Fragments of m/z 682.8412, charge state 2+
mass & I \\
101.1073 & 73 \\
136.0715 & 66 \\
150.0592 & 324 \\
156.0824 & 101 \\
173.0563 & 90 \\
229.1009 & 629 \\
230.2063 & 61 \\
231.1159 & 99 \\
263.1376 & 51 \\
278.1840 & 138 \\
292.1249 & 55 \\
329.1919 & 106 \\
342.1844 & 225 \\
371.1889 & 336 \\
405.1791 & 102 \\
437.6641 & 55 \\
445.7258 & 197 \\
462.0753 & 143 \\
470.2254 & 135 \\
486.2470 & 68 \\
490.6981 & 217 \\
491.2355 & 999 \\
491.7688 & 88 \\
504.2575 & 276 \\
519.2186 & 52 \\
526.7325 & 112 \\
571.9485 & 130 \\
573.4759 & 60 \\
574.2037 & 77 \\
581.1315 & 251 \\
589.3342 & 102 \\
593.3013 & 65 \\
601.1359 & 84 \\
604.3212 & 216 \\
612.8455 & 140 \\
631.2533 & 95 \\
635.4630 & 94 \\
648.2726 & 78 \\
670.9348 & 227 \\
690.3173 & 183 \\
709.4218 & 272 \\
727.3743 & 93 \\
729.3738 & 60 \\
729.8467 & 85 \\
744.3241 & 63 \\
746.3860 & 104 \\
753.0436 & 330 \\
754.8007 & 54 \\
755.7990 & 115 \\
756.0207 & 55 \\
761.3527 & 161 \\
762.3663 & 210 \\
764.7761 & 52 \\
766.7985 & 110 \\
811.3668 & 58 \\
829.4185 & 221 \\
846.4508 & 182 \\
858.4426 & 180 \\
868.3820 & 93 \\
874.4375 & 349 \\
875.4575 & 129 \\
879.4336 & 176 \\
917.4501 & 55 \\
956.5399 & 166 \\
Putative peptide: QEFGWLIPMLM
P(correct): 99%
Next best: n/a
Formula: C65H97N13O15S2 | Calculated monoisotopic mass: 1363.6669 Da | Mass error: +0.7 ppm | Matched intensity: 31% | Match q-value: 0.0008 | Protein: Isoform 3 of Liver carboxylesterase 1 (CES1, P23141-3) | Residues: 353-363 | Termini: one end was not made by the enzyme
Marked peaks: 150.0592 [y1]; 263.1376 [y2]; 342.1844 [int. IPM]; 405.1791 [b3]; 491.2355 [y4]; 504.2575 [int. FGWL]; 604.3212 [y5]; 631.2533 [b5-NH3]; 648.2726 [b5]; 744.3241 [b6-NH3]; 761.3527 [b6]; 846.4508 [a7]; 874.4375 [b7]

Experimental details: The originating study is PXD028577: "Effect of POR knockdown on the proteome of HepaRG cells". The sample comes from Homo sapiens. Proteomic effects of CRISPR/Cas9-mediated POR knockdown in the human hepatic cell line HepaRG were studied. Two independent POR knockdown lines were compared with a vector control line using label-free LC-MS/MS, with three biological replicates each. Sample conditions: strain: HepaRG; material: differentiated HepaRG cells. Enzyme used for proteolysis: trypsin. Recorded on 6550 iFunnel Q-TOF LC/MS.